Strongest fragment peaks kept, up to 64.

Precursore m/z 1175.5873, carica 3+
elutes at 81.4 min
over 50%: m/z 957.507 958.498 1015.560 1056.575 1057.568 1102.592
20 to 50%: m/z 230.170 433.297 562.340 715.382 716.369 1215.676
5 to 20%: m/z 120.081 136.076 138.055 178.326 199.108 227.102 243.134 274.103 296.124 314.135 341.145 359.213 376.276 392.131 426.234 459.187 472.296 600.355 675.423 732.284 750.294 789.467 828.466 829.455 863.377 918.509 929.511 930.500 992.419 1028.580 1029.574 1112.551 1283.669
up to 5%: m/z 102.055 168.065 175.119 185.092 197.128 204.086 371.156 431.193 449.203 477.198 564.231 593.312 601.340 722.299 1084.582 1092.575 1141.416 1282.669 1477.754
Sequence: [+229.1629]-ELQDIEVPESYSGELEC[+45.9877]IISPENIEGK[+229.1629]
Match probability: 0.99
Modified residues: a TMT 6/10/11-plex tag on the N-terminus, methylthio (MMTS) blocking on C17 and a TMT 6/10/11-plex tag on K27; Calculated mass: 3523.7356 Da; Precursor error: +1.3 ppm; Intensity explained: 65%; Cleavages seen: 18 of 26; Precursor neutral mass: 3523.740 Da; Stretches of unproven order: P8-E9, S10-E16, C17-I18
Fragment ions: y1 +K[+229.1629] at 376.276 | y2 +G at 433.297 | y3 +E at 562.340 | y4 +I at 675.423 | y5 +N at 789.467 | y6 +E at 918.509 | y7 +P at 1015.560 | y8 +S at 1102.592 | y9 +I at 1215.676 | y11 +C[+45.9877]I at 1477.754 | b1 +[+229.1629]-E at 359.213 | b2 +L at 472.296 | b3 +Q at 600.355 | b4 +D at 715.382 | b5 +I at 828.466 | b6 +E at 957.507 | b7 +V at 1056.575 | b9 +PE at 1282.669 | y8-H2O at 1084.582 | a6 at 929.511 | a7 at 1028.580 | internal-SP at 185.092 | internal-VP at 197.128 | internal-PE-CO at 199.108 | internal-PE at 227.102 | internal-IE at 243.134 | internal-SGE at 274.103 | internal-PES-H2O at 296.124 | internal-PES at 314.135 | internal-PEN at 341.145 | internal-LEC[+45.9877] at 392.131 | internal-PESY at 477.198 | internal-PESYS at 564.231 | immonium E at 102.055 | immonium Y at 136.076 | whole tag at 230.170 | b9 iso1 at 1283.669

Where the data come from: The sample was prepared from Mus musculus. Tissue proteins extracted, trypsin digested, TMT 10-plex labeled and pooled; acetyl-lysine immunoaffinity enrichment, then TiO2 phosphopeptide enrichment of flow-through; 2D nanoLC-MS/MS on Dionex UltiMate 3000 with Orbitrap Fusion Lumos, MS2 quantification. For digestion, trypsin was used. The data come from Orbitrap Fusion Lumos.